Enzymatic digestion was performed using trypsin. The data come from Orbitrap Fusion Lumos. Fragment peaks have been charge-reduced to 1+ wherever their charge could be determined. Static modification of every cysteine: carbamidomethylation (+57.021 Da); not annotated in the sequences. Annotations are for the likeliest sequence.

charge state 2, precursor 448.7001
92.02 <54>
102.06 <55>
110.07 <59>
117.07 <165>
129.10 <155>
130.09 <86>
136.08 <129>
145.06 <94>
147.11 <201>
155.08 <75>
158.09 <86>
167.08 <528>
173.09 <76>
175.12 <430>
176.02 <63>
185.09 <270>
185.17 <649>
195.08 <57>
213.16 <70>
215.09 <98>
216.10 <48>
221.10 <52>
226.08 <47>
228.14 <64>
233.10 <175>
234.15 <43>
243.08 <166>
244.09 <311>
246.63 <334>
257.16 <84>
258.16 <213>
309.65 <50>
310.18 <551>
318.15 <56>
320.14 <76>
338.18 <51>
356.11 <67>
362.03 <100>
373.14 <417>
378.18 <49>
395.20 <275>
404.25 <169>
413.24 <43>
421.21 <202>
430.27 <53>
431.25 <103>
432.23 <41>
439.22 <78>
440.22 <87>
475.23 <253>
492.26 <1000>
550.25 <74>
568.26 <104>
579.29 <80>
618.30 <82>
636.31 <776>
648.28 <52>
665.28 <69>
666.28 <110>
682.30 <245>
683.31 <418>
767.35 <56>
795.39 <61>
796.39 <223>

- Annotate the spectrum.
  102.06: a1
136.08: imm. Y
158.09: y1-NH3
175.12: y1
233.10: a2
243.08: b2-H2O
246.63: y4++
309.65: y6-H2O++
318.15: internal PGY
338.18: y2
378.18: y3-NH3
395.20: y3
475.23: y4-NH3
492.26: y4
579.29: y5
618.30: y6-H2O
636.31: y6
767.35: y7

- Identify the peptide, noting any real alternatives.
  EMGSPGYR
Match probability: 0.99

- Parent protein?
  Large ribosomal subunit protein uL30-like 1 (Rpl7l1, Q9D8M4), residues 227 to 234.

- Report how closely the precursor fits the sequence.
  The computed m/z is 448.7002; the error is therefore -0.2 ppm.